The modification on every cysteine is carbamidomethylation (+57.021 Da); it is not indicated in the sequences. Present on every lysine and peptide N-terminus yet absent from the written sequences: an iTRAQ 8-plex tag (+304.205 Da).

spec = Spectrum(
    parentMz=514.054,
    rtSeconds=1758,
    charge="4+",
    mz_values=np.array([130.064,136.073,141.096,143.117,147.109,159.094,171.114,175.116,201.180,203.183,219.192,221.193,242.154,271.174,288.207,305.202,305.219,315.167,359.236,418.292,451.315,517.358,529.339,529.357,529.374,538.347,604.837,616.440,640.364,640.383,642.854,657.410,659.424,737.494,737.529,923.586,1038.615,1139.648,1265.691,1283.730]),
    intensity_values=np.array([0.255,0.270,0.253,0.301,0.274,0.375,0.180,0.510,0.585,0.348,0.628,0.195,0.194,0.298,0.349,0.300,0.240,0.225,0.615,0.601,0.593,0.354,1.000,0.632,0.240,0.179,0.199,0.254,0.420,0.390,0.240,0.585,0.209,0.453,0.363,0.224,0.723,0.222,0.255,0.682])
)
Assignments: 175.116 is y1; 288.207 is y2; 359.236 is y3; 529.339 is y5; 657.410 is y6; 737.494 is b1; 923.586 is b2; 1038.615 is b3; 1139.648 is b4; 1283.730 is b6; 271.174 is y2-NH3; 640.383 is y6-NH3; 604.837 is b5-H2O++; 1265.691 is b6-H2O; 159.094 is W immonium
Sequence: KWDTSGLQGLALR
Match confidence: confident
Mods: only the fixed ones; Formula: C78[13C]14H153N25[15N]2O25; Calculated monoisotopic mass: 2052.1941 Da; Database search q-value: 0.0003; Observed mass: 2052.187 Da

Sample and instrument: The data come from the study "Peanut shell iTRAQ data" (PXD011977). The sample under study is from Arachis hypogaea. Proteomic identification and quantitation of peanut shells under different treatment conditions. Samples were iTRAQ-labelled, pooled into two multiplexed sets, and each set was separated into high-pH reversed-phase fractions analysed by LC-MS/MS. Conditions of this sample: run type: fraction series; material: shell; extract: high-pH reversed-phase peptide fraction; itraq channels: mixed treatment conditions. For digestion, trypsin was used. Acquisition instrument: TripleTOF 5600.